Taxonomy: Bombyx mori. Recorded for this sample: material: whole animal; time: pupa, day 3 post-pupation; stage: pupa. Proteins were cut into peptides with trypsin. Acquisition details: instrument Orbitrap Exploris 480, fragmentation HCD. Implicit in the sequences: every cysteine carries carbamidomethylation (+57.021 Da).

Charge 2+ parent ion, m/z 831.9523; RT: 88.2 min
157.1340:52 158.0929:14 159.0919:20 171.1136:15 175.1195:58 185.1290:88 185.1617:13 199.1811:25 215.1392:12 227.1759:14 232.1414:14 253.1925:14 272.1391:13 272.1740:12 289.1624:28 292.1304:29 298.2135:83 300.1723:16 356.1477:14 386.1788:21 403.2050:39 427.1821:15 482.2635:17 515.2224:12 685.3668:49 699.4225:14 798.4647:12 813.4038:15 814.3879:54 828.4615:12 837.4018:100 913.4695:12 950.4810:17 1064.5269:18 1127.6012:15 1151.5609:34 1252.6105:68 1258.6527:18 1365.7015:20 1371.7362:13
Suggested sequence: AILITSNLPEEAYTK
Probability: 99%
PTMs: none | Calculated monoisotopic mass: 1661.8876 Da | Bonds covered: 8 of 14 | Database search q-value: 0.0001 | Order taken from the database: A1-I2, P9-E11, A12-K15
Interpreted peaks: 157.13 a2; 185.13 b2; 199.18 int(IL-CO); 215.14 int(IT); 227.18 int(IL); 298.21 b3; 356.15 int(PEE); 427.18 int(PEEA); 482.26 y4; 837.40 y7; 950.48 y8; 1064.53 y9; 1151.56 y10; 1252.61 y11; 1365.70 y12